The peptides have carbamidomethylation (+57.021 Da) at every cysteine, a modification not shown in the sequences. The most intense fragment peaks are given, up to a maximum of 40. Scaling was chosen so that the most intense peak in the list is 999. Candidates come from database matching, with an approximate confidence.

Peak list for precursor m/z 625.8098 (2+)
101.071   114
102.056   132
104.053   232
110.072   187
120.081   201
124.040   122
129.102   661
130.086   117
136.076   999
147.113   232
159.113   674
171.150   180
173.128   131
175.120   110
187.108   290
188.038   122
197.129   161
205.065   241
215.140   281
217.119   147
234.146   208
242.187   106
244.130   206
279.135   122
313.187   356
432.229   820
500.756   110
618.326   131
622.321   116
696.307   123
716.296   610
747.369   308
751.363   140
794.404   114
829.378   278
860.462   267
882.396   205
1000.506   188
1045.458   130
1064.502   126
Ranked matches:
1) SVGM(ox)IESVPGMK (99%)
Modifications: oxidation on M4
Bonds covered: 7 of 11
Neutral mass: 1249.605 Da
What each peak is:
102.056,imm E
104.053,imm M
129.102,y1-H2O+
130.086,y1-NH3+
147.113,y1+
159.113,a2+
187.108,b2+
244.130,b3+
432.229,y4+
618.326,y6+
747.369,y7+
860.462,y8+
1064.502,y10+

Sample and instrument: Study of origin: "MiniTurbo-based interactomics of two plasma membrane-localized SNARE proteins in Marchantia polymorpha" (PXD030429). Origin (species): Marchantia polymorpha. The study sets up miniTurbo-based proximity biotin labelling in the liverwort Marchantia polymorpha, using the plasma membrane SNARE proteins MpSYP12A and MpSYP13B as baits. Streptavidin pulldowns are compared with a Myc co-immunoprecipitation approach to identify candidate interactors of each SNARE. Digested with trypsin. The spectra come from Q Exactive, and fragmentation was by HCD.